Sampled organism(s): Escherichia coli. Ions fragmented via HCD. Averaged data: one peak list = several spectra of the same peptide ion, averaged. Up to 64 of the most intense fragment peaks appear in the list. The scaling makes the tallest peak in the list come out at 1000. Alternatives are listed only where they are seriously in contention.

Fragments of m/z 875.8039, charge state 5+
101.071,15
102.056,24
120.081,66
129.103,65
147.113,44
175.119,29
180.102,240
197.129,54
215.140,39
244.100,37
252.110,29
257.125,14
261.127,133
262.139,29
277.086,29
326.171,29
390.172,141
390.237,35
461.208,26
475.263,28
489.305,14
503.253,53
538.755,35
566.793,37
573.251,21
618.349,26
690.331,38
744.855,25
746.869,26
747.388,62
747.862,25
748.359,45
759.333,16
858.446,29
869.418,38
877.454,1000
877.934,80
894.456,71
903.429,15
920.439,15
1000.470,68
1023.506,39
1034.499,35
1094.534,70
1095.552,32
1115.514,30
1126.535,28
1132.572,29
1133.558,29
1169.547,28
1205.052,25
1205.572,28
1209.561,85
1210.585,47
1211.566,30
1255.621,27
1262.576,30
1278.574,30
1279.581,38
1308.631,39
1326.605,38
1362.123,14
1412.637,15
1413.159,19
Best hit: LM[+15.9949]EIAQQQHAQQQTAGADASANN[+0.9840]AKDDDVVDAEFEEVKDK (possible, 40%) or LM[+15.9949]EIAQQQHAQQQTAGADASAN[+0.9840]NAKDDDVVDAEFEEVKDK (possible, 40%)
Peaks accounted for (top candidate): 147.113: y1, 262.139: y2, 390.237: y3, 489.305: y4, 618.349: y5, 747.388: y6, 894.456: y7, 1023.506: y8, 1094.534: y9, 1209.561: y10, 1308.631: y11, 1126.535: y20++, 1205.572: y22++, 1413.159: y27++, 261.127: b2, 390.172: b3, 503.253: b4, 129.103: y1-H2O, 197.129: b2-CH4SO, 326.171: b3-CH4SO, 475.263: a4, 257.125: QQ internal, 277.086: M[+15.9949]E internal, 461.208: M[+15.9949]EIA internal, 101.071: imm. Q, 102.056: imm. E, 120.081: imm. F, 1095.552: y9 isotope, 1210.585: y10 isotope